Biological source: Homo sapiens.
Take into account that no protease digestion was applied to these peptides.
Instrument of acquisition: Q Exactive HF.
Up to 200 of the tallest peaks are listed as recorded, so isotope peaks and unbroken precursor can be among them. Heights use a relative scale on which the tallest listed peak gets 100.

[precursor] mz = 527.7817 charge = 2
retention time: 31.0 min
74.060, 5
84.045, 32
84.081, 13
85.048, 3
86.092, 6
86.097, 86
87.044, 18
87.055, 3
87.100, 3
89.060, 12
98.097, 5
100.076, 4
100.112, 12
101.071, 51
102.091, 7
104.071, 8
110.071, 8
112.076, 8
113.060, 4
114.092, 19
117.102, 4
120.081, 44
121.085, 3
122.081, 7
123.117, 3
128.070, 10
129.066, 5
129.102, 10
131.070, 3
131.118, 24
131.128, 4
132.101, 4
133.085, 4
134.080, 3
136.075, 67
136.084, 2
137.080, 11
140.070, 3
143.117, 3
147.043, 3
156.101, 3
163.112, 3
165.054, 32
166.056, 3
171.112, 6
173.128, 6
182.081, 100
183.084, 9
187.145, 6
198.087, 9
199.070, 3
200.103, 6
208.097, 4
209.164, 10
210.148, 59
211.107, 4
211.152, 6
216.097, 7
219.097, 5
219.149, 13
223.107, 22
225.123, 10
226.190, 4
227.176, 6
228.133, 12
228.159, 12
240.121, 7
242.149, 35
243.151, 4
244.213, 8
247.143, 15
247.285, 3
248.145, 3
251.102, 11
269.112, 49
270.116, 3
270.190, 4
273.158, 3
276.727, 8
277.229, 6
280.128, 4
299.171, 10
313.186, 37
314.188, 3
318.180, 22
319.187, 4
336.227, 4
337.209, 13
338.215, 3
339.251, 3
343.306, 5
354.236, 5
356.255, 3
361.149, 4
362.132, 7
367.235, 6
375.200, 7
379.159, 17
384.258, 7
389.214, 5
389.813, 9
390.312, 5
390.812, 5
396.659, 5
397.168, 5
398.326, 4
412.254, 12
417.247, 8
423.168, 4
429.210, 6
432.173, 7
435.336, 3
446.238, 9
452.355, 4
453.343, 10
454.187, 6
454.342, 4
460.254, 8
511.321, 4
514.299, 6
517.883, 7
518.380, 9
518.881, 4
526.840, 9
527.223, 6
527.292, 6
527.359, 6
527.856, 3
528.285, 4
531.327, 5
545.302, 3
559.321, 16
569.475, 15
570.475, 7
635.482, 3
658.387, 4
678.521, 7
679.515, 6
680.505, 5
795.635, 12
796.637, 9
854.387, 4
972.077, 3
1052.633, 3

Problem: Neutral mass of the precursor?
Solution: Mass (neutral) 1053.549 Da, computed as (m/z − 1.00728) × 2.

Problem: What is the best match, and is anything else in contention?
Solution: LQAVFVQSY
How sure: 0.99

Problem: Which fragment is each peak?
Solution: imm Q-NH3 = 84.05, imm Q-NH3 M+1 = 85.05, imm L/I = 86.10, imm L/I M+1 = 87.10, imm Q = 101.07, imm F = 120.08, imm F M+1 = 121.09, imm Y = 136.08, imm Y M+1 = 137.08, y1 = 182.08, y1 M+1 = 183.08, b2-NH3 = 225.12, b2 = 242.15, b2 M+1 = 243.15, y2-H2O = 251.10, y2 = 269.11, y2 M+1 = 270.12, internal-QAV = 299.17, b3 = 313.19, b3 M+1 = 314.19, internal-AVF = 318.18, internal-AVF M+1 = 319.19, internal-FVQ = 375.20, y3-H2O = 379.16, a4 = 384.26, y3 = 397.17, b4 = 412.25, internal-AVFV = 417.25, internal-QAVF = 446.24, a5 = 531.33, b5 = 559.32, b6 = 658.39

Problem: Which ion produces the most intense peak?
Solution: m/z: 182.081 | Ion: y1 | Description: the last residue (Y), charge 1+

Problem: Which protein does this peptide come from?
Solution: Protein-L-histidine N-pros-methyltransferase (METTL9, Q9H1A3), residues 68 to 76.

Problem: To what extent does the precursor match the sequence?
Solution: The calculated m/z equals 527.7820; accordingly, the error equals -0.6 ppm.